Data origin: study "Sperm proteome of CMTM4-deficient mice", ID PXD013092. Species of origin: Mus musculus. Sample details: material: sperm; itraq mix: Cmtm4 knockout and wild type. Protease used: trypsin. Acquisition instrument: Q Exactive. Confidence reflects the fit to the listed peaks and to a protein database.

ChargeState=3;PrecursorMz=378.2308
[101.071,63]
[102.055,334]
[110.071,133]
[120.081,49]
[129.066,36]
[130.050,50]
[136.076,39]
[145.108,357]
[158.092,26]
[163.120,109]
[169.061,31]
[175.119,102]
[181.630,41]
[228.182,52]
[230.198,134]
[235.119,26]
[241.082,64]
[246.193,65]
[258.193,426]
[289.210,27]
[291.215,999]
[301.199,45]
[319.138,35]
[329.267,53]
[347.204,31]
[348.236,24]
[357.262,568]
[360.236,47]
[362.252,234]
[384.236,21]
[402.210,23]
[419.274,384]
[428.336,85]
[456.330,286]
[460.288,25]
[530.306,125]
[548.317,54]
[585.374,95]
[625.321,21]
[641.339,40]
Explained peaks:
y1 291.215
y2 362.252
y2^2 181.630
y3 419.274
y4 548.317
b1 258.193
b2 357.262
b3 456.330
b4 585.374
y4-H2O 530.306
a1 230.198
a2 329.267
a3 428.336
GA-CO internal 101.071
GA internal 129.066
E immonium 102.055
cleaved tag 145.108
Proposed peptide: (itraq4)-IVVEEGAK(itraq4) - confident, 99%
Molecular formula: C45[13C]6H89N11[15N]2O15
Explained intensity: 80%
Cleavages seen: 7 of 7
Protein: Pyruvate dehydrogenase protein X component, mitochondrial (Pdhx, Q8BKZ9)
Protein's organism: Mus musculus
Precursor neutral mass: 1131.671 Da
Stretches of unproven order: none